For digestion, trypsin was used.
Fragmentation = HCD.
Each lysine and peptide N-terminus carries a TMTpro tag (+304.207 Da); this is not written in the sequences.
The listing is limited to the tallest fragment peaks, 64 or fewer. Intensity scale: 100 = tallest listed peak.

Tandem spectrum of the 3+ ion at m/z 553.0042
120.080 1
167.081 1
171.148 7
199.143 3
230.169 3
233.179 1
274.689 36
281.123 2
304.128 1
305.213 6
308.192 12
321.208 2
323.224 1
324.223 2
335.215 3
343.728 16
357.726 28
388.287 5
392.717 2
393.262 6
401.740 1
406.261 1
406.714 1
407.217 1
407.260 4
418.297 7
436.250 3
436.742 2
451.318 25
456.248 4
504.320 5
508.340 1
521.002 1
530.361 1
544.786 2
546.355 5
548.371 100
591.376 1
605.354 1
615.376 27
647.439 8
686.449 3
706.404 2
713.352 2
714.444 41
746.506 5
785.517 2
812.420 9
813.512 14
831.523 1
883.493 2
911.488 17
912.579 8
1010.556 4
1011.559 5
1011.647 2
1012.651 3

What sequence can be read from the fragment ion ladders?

In neutral form, the 3+ precursor at m/z 553.0042 has a mass of 1655.991 Da.

y ladder, read from the C-terminal end, beginning with water plus a proton (19.018):
y1 451.318: +432.300 = K(+304.21)
y2 548.371: +97.053 = P
y3 647.439: +99.068 = V
y4 746.506: +99.067 = V
Intact peptide (MH+) less the final y ion: 910.49 = an unread stretch

Stepping through the b ions from the N-terminus, beginning from a proton (1.007):
b1 418.297: +417.290 = L/I with the terminal +304.21
b2 546.355: +128.058 = Q
b3 713.352: +166.997 = S(+79.97)
b4 812.420: +99.068 = V
b5 911.488: +99.068 = V
b6 1010.556: +99.068 = V
What is left from the last b ion to MH+ less water: 628.43 = an unread stretch

The peptide in the match is LQS(+79.97)VVVVPK, at 1655.987 Da by calculation. The ladders do not distinguish L from I.

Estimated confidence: high
Identified fragments:
  171.15 internal VV-CO
  199.14 internal VV
  274.69 y2++
  305.21 whole tag
  324.22 y3++
  418.30 b1
  451.32 y1
  530.36 y2-H2O
  546.36 b2
  548.37 y2
  615.38 b3-H3PO4
  647.44 y3
  713.35 b3
  714.44 b4-H3PO4
  746.51 y4
  812.42 b4
  813.51 b5-H3PO4
  883.49 a5
  911.49 b5
  912.58 b6-H3PO4
  1010.56 b6
  1011.56 b6 13C
  1011.65 b7-H3PO4
  1012.65 b7-H3PO4 13C